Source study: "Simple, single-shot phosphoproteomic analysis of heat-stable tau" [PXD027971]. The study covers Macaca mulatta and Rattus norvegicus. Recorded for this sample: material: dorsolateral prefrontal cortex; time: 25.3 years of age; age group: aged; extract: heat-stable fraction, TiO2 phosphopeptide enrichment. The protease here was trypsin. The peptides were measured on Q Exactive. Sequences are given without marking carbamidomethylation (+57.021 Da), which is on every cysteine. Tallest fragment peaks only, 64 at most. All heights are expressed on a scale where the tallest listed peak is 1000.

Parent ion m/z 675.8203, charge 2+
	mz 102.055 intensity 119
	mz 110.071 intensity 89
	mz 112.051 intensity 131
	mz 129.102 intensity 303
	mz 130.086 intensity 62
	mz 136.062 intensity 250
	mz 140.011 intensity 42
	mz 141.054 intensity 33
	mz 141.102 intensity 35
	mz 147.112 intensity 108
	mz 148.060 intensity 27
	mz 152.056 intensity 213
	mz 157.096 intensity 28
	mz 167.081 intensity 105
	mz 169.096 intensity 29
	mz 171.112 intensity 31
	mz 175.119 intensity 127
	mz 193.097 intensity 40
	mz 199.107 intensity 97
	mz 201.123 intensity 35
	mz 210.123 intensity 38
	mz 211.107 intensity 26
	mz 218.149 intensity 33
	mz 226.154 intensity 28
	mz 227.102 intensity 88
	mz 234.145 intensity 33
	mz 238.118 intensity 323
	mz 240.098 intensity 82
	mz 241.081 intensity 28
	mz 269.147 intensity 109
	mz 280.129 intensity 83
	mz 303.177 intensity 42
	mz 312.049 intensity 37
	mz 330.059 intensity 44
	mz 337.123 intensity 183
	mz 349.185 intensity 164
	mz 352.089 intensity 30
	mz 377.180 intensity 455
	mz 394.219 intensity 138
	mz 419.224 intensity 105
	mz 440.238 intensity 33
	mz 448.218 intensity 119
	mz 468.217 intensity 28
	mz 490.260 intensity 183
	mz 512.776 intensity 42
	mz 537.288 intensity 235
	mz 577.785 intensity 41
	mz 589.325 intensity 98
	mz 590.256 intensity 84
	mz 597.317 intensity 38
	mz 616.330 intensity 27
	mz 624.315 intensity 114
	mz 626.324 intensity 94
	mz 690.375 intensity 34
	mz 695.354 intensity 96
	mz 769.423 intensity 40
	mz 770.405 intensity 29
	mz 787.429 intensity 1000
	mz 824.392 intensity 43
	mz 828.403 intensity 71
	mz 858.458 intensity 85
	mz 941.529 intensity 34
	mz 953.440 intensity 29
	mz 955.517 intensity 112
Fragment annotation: 787.43 is y8; 129.10 is y1-H2O; 490.26 is y5; 394.22 is y8^2; 102.06 is a1; 955.52 is y10; 147.11 is y1; 419.22 is y4; 589.33 is y6; 858.46 is y9; 130.09 is y1-NH3; 512.78 is y11-H3PO4^2; 769.42 is y8-H2O; 201.12 is a2; 690.38 is y7; 234.15 is y2; 770.41 is y8-NH3; 211.11 is b2-H2O
Candidate: EVS(ph)PAPTVAGQSK
Reliability: 99%
Could also be: none found
Modifications: phosphorylation on S3; Molecular formula: C54H92N15O23P; Calculated mass: 1349.6228 Da; Share of listed intensity explained: 38%; Bonds covered: 9 of 12; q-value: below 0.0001; Protein: Signal induced proliferation associated 1 like 3 (SIPA1L3, F7E7D0); Species: Macaca mulatta